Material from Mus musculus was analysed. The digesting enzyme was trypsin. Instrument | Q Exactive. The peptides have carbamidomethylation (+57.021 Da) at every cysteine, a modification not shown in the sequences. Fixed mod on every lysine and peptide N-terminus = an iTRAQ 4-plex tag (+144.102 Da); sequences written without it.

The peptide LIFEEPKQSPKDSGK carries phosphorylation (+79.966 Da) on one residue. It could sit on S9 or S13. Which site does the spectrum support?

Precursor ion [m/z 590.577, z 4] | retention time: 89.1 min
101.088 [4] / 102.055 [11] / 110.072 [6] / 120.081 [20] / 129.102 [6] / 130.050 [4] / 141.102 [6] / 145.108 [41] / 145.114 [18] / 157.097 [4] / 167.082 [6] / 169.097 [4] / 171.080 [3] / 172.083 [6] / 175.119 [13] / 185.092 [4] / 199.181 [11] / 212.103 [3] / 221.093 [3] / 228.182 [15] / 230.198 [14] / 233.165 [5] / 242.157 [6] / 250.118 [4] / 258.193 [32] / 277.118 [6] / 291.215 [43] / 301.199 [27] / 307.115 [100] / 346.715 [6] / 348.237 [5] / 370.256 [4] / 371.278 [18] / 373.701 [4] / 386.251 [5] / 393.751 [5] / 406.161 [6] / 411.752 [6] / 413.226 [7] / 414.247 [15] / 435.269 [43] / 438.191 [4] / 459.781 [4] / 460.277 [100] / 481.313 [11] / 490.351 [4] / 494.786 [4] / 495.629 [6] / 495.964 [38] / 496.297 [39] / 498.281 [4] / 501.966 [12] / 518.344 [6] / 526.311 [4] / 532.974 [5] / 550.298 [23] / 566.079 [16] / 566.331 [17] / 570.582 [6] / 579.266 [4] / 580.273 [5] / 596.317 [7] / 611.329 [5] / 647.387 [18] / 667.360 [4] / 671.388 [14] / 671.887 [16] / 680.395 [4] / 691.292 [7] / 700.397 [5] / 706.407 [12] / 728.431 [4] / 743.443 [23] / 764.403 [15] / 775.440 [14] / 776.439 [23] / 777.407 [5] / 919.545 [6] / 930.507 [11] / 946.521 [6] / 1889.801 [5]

There is a fit between y3 at 435.269, y6++ at 460.277 and y4 at 550.298 and S9, and none between y3 at 435.269, y6++ at 460.277 and y4 at 550.298 and S13. The modified site is S9, giving LIFEEPKQS[+79.9663]PKDSGK.

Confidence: almost certain, 99%
Interpreted peaks:
291.215,y1
348.237,y2
435.269,y3
550.298,y4
411.752,y5++
919.545,y6
460.277,y6++
258.193,b1
371.278,b2
518.344,b3
647.387,b4
776.439,b5
494.786,y7-H3PO4++
743.443,y10-H3PO4++
671.887,b9-H3PO4++
230.198,a1
490.351,a3
566.079,parent-H3PO4++++
406.161,int FEE
102.055,immonium E
120.081,immonium F
145.108,intact tag
566.331,parent-H3PO4++++ 13C